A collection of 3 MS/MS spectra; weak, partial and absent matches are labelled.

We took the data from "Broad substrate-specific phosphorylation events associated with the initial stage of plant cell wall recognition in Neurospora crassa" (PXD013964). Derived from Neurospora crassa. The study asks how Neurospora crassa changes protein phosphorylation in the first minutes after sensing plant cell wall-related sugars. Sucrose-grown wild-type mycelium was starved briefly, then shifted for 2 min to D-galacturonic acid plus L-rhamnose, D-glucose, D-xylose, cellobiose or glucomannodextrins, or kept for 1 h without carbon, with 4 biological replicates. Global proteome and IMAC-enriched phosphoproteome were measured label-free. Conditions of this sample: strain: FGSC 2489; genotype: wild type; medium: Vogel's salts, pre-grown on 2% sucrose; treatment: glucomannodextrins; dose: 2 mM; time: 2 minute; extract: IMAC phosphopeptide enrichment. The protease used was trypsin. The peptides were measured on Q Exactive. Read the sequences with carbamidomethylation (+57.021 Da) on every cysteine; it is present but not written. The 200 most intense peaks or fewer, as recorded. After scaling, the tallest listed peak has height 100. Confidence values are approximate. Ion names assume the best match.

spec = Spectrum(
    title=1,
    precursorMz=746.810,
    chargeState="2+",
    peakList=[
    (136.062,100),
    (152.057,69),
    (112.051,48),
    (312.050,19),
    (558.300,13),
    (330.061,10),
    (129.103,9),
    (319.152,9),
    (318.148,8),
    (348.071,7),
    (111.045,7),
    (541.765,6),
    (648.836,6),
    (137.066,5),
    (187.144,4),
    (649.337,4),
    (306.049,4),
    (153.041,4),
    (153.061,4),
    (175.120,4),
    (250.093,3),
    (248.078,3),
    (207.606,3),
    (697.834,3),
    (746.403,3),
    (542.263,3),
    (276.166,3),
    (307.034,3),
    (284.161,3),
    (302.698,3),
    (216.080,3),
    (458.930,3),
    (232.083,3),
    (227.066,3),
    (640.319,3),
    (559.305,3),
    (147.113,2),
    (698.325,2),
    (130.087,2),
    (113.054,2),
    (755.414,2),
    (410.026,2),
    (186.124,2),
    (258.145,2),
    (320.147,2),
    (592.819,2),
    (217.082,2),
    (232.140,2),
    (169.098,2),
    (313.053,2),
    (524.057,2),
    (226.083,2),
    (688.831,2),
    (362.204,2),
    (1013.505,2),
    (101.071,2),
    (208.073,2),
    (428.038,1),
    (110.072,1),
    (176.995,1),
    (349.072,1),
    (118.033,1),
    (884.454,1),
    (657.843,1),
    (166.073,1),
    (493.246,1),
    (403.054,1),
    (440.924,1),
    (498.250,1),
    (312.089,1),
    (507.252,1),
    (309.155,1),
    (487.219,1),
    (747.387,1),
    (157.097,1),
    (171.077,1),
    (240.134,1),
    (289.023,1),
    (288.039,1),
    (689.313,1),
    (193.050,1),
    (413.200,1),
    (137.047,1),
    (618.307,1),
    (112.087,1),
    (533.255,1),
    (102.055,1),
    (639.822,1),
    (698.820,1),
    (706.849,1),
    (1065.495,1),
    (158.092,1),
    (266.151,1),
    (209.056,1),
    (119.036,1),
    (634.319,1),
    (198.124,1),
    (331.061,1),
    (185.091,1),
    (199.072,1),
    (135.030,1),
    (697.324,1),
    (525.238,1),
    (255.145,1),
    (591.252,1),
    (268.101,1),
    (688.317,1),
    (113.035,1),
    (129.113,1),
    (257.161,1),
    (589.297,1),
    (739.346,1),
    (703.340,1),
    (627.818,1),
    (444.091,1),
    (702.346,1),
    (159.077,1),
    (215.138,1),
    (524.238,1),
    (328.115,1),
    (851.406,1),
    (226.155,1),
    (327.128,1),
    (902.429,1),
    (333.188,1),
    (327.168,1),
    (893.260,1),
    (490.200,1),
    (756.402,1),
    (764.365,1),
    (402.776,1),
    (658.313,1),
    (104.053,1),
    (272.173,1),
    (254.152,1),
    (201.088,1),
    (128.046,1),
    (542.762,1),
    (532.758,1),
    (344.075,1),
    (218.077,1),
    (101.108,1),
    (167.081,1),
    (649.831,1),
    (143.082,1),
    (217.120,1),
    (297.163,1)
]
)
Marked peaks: 175.120 y1+, 232.140 y2+, 333.188 y3+, 558.300 y5+, 158.092 y1-NH3+, 755.414 y7-H3PO4+, 884.454 y8-H3PO4+, 1013.505 y9-H3PO4+, 507.252 y9-H3PO4++, 591.252 y10-NH3++, 284.161 b3-H3PO4+, 413.200 b4-H3PO4+, 101.071 immonium Q, 101.108 immonium K, 102.055 immonium E, 112.087 immonium R-NH3, 129.113 immonium R, 559.305 y5+ M+1
Plausible peptides:
1. T(ph)LSEES(ph)KPQTGR	70%
2. TLS(ph)EES(ph)KPQTGR	15%
Species: Neurospora crassa

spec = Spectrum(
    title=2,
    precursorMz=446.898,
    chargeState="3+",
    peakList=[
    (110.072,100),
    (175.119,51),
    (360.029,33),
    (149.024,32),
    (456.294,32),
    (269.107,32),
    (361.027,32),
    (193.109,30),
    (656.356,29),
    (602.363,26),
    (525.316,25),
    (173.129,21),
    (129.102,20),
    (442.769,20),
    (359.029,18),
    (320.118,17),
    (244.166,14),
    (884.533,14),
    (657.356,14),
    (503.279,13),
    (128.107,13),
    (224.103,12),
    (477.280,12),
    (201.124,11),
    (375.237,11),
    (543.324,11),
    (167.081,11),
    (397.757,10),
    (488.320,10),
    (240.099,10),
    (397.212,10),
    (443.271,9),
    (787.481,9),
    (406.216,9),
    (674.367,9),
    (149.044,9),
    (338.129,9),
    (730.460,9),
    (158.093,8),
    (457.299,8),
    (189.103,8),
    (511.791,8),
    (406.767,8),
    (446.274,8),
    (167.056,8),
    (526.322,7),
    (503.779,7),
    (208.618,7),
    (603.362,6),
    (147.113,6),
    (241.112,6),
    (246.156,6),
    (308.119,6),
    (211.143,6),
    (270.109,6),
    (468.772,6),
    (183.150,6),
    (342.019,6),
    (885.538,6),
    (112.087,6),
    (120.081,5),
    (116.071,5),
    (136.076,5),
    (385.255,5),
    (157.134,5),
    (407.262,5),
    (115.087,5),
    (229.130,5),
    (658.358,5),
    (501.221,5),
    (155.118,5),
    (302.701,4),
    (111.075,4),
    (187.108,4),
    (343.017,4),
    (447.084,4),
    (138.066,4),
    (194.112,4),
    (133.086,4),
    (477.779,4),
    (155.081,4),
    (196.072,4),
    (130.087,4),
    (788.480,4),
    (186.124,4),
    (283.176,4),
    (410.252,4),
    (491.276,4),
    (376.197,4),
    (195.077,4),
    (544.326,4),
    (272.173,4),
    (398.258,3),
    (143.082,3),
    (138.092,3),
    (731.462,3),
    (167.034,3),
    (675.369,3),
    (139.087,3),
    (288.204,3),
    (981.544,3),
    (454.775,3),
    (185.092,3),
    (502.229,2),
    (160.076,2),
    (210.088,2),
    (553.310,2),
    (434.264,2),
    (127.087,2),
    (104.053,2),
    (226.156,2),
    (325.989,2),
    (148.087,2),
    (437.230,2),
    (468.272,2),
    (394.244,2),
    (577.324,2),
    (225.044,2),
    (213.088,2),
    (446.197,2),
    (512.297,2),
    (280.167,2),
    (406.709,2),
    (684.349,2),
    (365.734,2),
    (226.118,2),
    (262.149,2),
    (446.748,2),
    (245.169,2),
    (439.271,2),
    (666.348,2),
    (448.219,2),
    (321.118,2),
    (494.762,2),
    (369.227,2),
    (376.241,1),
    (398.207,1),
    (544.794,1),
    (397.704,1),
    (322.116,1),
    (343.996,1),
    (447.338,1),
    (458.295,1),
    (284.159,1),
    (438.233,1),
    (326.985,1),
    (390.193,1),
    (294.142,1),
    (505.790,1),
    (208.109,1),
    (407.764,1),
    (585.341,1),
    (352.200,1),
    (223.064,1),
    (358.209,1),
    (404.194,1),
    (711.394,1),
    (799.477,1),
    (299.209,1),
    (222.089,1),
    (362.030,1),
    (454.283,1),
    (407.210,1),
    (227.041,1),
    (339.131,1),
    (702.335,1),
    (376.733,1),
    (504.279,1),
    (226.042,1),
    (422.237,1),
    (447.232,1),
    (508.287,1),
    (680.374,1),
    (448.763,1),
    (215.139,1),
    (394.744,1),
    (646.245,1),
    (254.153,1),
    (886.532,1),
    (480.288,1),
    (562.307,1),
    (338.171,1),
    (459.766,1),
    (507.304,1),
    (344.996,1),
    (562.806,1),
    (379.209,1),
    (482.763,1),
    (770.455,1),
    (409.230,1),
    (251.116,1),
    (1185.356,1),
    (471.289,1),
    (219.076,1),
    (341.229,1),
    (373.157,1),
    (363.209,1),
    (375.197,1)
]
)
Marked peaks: 175.119 y1+, 288.204 y2+, 375.237 y3+, 488.320 y4+, 602.363 y5+, 730.460 y6+, 365.734 y6++, 787.481 y7+, 394.244 y7++, 884.533 y8+, 442.769 y8++, 201.124 b2+, 158.093 y1-NH3+, 358.209 y3-NH3+, 471.289 y4-NH3+, 585.341 y5-NH3+, 770.455 y7-NH3+, 477.280 y9-H3PO4++, 173.129 a2+, 283.176 internal PGK, 112.087 immonium R-NH3, 376.241 y3+ M+1, 394.744 y7++ M+1, 443.271 y8++ M+1, 477.779 y9-H3PO4++ M+1, 603.362 y5+ M+1, 731.462 y6+ M+1, 788.480 y7+ M+1, 885.538 y8+ M+1
Plausible peptides:
1. VTSS(ph)PGKNLSIR	95%
Modified residues: phosphorylation on S4 | Matched intensity: 21% | Species: Neurospora crassa

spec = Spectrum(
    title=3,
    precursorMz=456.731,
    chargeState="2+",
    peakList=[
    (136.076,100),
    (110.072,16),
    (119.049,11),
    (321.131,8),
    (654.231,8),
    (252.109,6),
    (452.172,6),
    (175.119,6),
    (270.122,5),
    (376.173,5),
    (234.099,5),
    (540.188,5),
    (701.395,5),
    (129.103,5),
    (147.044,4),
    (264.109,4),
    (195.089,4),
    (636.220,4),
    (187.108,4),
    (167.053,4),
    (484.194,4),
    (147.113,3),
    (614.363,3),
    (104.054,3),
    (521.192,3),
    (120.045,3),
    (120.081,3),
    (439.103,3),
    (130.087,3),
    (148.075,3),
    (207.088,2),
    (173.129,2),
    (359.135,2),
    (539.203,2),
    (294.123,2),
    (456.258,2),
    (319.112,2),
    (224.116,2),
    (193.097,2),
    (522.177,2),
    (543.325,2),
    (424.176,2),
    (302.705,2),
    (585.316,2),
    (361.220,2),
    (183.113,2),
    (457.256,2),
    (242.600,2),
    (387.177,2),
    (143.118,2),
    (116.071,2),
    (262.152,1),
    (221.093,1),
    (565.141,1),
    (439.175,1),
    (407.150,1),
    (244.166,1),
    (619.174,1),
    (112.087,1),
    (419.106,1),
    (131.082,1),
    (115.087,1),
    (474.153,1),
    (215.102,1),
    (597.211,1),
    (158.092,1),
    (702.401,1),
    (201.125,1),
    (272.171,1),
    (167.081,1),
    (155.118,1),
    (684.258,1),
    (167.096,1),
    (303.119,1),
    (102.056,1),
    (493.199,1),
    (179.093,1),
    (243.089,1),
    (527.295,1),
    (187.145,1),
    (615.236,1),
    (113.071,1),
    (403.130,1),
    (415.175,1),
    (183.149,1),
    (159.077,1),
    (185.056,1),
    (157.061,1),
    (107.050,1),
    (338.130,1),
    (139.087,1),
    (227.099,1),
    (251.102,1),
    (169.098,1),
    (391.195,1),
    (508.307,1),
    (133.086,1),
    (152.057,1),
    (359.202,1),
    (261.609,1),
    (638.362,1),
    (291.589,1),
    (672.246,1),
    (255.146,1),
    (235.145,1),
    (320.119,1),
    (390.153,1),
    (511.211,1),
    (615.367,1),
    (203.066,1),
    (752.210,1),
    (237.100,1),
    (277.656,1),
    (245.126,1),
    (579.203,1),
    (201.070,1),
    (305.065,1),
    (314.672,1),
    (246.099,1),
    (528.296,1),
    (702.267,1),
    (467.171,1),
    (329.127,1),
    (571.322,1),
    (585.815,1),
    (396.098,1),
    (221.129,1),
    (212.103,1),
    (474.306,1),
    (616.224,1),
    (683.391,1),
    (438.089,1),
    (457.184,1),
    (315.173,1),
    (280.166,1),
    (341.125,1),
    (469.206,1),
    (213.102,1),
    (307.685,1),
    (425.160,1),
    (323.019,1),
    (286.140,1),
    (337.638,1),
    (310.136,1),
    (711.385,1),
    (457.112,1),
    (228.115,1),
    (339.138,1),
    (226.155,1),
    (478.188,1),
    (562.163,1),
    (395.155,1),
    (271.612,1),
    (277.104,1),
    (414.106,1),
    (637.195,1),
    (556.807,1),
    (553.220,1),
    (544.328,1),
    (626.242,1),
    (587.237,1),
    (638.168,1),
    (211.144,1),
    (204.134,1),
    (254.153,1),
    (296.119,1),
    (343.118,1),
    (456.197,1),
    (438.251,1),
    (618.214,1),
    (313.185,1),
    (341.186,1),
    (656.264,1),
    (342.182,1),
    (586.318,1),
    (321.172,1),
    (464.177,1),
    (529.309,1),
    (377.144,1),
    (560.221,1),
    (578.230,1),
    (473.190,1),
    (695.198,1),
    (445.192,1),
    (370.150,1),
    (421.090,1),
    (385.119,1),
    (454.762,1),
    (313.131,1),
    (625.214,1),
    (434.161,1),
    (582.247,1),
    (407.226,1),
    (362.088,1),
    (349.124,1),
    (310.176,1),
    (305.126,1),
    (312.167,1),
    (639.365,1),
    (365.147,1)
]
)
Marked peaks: 175.119 y1+, 262.152 y2+, 361.220 y3+, 474.306 y4+, 201.125 b2+, 158.092 y1-NH3+, 245.126 y2-NH3+, 543.325 y5-H3PO4+, 272.171 y5-H3PO4++, 614.363 y6-H3PO4+, 307.685 y6-H3PO4++, 701.395 y7-H3PO4+, 183.113 b2-H2O+, 254.153 b3-H2O+, 341.186 b4-H3PO4+, 173.129 a2+, 244.166 a3+, 112.087 immonium R-NH3, 544.328 y5-H3PO4+ M+1, 615.367 y6-H3PO4+ M+1, 702.401 y7-H3PO4+ M+1
Plausible peptides:
1. LSAS(ph)LVSR	85%
Modified residues: phosphorylation on S4 | Matched intensity: 9% | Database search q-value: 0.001 | Species: Neurospora crassa